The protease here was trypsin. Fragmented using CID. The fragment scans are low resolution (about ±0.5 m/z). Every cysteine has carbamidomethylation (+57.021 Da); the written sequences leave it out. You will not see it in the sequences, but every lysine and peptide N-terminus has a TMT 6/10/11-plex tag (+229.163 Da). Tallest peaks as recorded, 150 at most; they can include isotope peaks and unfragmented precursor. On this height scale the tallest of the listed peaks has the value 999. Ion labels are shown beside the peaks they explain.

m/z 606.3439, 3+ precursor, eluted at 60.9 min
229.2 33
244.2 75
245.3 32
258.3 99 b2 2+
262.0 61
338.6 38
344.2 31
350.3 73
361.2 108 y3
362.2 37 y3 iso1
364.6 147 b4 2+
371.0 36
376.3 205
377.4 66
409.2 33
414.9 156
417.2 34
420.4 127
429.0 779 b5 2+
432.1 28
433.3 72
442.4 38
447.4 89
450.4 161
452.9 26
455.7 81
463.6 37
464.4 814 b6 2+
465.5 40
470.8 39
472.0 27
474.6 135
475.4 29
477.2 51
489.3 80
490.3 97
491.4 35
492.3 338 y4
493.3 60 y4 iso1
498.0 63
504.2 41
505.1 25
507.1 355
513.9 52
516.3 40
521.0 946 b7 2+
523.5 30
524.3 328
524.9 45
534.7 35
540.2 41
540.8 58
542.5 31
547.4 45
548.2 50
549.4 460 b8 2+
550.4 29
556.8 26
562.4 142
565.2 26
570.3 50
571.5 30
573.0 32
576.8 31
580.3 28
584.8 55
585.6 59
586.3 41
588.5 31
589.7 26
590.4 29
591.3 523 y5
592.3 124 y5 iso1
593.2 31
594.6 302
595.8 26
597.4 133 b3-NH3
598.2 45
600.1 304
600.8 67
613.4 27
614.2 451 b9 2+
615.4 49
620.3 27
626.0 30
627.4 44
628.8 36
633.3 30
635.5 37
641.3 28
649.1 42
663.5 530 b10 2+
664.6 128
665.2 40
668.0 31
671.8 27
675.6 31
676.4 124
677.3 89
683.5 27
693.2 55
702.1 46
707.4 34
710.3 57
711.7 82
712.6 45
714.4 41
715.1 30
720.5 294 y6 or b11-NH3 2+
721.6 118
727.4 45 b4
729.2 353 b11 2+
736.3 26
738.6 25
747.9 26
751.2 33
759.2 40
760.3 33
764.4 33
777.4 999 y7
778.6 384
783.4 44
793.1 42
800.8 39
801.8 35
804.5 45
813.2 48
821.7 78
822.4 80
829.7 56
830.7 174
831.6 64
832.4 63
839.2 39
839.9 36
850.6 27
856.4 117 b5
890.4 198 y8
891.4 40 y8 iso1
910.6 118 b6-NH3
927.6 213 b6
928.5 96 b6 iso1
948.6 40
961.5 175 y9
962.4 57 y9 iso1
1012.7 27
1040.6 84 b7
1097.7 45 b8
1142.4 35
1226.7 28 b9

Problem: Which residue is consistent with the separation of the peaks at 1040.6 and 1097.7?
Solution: The spacing comes out at 57.1. That corresponds to glycine (G), residue mass 57.0.

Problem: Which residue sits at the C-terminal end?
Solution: The residue is arginine (R).

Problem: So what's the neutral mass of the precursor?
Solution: The calculation (m/z − 1.00728) × 3 returns 1816.010 Da.

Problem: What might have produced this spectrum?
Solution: REVLEALGEVMVSR (almost certain, 99%)

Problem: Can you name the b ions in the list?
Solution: b2, b4, b5, b6, b7, b8, b9, b10 and b11.